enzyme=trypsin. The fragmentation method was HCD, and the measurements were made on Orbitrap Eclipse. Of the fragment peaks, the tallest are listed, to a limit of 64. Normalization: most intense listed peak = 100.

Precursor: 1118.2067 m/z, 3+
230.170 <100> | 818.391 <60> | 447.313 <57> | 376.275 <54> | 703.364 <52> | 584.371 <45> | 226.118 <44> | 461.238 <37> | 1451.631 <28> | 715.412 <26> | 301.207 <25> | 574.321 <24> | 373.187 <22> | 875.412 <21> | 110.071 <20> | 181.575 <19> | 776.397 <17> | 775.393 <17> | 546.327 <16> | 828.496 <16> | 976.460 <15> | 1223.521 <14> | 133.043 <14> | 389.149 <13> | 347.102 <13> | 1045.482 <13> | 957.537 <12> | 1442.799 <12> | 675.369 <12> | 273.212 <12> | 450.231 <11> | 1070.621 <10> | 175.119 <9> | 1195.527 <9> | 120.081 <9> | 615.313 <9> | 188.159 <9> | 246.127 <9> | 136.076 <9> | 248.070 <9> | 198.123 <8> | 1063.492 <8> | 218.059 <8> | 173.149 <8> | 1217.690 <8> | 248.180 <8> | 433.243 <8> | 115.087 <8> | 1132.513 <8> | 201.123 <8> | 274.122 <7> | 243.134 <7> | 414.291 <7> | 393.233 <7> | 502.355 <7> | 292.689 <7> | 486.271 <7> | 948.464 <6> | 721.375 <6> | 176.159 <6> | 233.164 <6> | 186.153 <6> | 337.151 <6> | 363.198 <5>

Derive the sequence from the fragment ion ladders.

The precursor sits at m/z 1118.2067 with charge 3+, so the neutral mass is 3351.598 Da.

For the y series, read from the C-terminus and start from water plus a proton (19.018):
y1 376.275: +357.257 = K(+229.16)
y2 447.313: +71.038 = A
y3 584.371: +137.058 = H
y4 715.412: +131.041 = M
y5 828.496: +113.084 = L/I
y6 957.537: +129.041 = E
y7 1070.621: +113.084 = L/I
y8 1217.690: +147.069 = F
y10 1442.799: +225.109 = a mass that would fit P + Q
What is left from the last y ion to MH+: 1909.81 = an unresolved gap

b fragments, read from the N-terminus, starting with one proton (1.007):
b1 301.207: +300.200 = A with the terminal +229.16
b2 461.238: +160.031 = C(+57.02)
b3 574.321: +113.083 = L/I
b4 703.364: +129.043 = E
b5 818.391: +115.027 = maybe D
b6 875.412: +57.021 = G
b7 976.460: +101.048 = T
b8 1063.492: +87.032 = S
b9 1223.521: +160.029 = C(+57.02)
b11 1451.631: +228.110 = a mass that would fit D + L/I, or E + V, or M + P

Joining the ladders at b 1451.631 and y 1442.799: 459.18 = an unresolved gap

Partial sequence: (tmt)-AC(cam)LE[115.027 Da]GTSC(cam)[228.110 Da][459.18 Da][225.109 Da]FLELMHAK(tmt). L is written for L/I.

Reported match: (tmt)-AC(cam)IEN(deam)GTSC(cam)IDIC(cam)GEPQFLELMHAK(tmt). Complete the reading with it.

The gap of 115.027 is N(deam), calculated 115.027.
The gap of 228.110 is ID, calculated 228.111.
The gap of 459.18 is IC(cam)GE, calculated 459.179.
The gap of 225.109 is PQ, calculated 225.111.
Its calculated mass is 3351.601 Da, and the precursor gives 3351.598.

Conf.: 0.99
What each peak is: H immonium 110.07 | F immonium 120.08 | C(cam) immonium 133.04 | internal PQ-CO 198.12 | internal C(cam)G 218.06 | internal PQ 226.12 | whole tag 230.17 | internal IE 243.13 | internal C(cam)I-CO 246.13 | internal SC(cam) 248.07 | a1 273.21 | internal C(cam)I 274.12 | y3++ 292.69 | b1 301.21 | internal C(cam)GE 347.10 | internal PQF 373.19 | y1 376.28 | internal C(cam)ID 389.15 | a2 433.24 | y2 447.31 | b2 461.24 | internal PQFL 486.27 | a3 546.33 | b3 574.32 | y3 584.37 | internal PQFLE 615.31 | a4 675.37 | b4 703.36 | y4 715.41 | b5 818.39 | y5 828.50 | b6 875.41 | a7 948.46 | y6 957.54 | b7 976.46 | b8-H2O 1045.48 | b8 1063.49 | y7 1070.62 | a9 1195.53 | y8 1217.69 | b9 1223.52 | y10 1442.80 | b11 1451.63